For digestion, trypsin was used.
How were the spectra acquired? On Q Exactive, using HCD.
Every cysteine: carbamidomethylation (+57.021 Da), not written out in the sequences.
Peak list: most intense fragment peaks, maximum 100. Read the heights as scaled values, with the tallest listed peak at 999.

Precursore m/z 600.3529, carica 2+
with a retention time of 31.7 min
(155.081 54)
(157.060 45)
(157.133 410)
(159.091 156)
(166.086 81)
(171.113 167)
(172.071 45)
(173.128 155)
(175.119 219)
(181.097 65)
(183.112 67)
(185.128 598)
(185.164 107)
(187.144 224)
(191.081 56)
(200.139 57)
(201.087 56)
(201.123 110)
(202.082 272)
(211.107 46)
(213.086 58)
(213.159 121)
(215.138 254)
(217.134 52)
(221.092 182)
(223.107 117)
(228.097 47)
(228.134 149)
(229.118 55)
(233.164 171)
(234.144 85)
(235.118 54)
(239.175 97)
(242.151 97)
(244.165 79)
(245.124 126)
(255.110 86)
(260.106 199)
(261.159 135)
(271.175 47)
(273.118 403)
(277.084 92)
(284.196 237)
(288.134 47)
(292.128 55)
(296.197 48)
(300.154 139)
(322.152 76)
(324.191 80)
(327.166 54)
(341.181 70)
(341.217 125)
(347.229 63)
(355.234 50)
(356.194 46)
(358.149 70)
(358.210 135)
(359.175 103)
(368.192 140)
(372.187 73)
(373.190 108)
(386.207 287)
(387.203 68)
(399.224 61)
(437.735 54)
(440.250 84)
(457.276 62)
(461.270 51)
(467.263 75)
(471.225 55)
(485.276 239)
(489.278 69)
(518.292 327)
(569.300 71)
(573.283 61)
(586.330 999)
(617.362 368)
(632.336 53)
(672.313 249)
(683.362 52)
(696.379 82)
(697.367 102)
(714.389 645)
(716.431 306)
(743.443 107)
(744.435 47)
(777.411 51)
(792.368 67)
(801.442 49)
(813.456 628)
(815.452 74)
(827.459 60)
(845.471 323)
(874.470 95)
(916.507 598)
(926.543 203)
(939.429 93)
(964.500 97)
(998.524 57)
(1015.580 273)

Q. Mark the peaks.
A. 234.144 [y2 +SK], 347.229 [y3 +L], 461.270 [y4 +N], 518.292 [y5 +G], 617.362 [y6 +V], 716.431 [y7 +V], 845.471 [y8 +E], 916.507 [y9 +A], 1015.580 [y10 +V], 185.128 [b2 +AL], 284.196 [b3 +V], 355.234 [b4 +A], 827.459 [y8-H2O], 157.133 [a2], 300.154 [internal VAE], 372.187 [internal GNLS], 399.224 [internal VAEV]

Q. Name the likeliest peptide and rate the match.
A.
#1 ALVAEVVGNLSK (confidence 0.99)

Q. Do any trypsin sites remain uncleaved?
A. None present.

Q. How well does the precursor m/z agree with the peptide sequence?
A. Calculation gives m/z 600.3533, hence an error of -0.7 ppm.

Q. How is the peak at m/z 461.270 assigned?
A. The ion observed at m/z 461.270 is y4. It represents the last 4 residues (NLSK), charge 1+.

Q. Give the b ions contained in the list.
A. b2, b3 and b4.